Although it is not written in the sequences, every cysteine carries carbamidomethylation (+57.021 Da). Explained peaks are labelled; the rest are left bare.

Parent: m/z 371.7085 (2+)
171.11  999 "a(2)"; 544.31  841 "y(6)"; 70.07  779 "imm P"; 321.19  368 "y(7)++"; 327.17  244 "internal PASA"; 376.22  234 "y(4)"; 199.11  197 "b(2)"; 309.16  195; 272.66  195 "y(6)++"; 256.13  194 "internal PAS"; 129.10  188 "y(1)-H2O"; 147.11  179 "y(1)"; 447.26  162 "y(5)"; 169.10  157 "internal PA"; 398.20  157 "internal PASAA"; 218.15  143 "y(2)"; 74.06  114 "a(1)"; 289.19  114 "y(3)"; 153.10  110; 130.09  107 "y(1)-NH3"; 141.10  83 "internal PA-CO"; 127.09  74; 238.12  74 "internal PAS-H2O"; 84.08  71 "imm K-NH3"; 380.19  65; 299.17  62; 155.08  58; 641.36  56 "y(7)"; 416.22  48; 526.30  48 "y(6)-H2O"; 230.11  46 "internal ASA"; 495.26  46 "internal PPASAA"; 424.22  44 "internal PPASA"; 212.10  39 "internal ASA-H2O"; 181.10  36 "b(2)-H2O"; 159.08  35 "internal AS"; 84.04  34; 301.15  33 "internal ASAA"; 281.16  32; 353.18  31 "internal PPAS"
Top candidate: TPPASAAK (confident, 99%)
Formula: C32H55N9O11 | Explained intensity: 90% | Cleavages seen: 7 of 7 | Observed mass: 741.402 Da | Specificity: one end was not made by the enzyme | Residues whose order the peaks leave open: none

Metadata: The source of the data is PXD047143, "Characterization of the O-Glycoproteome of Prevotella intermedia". Origin (species): Prevotella intermedia ATCC 25611 = DSM 20706. The proteins had been digested by trypsin. The data come from Orbitrap Fusion Lumos.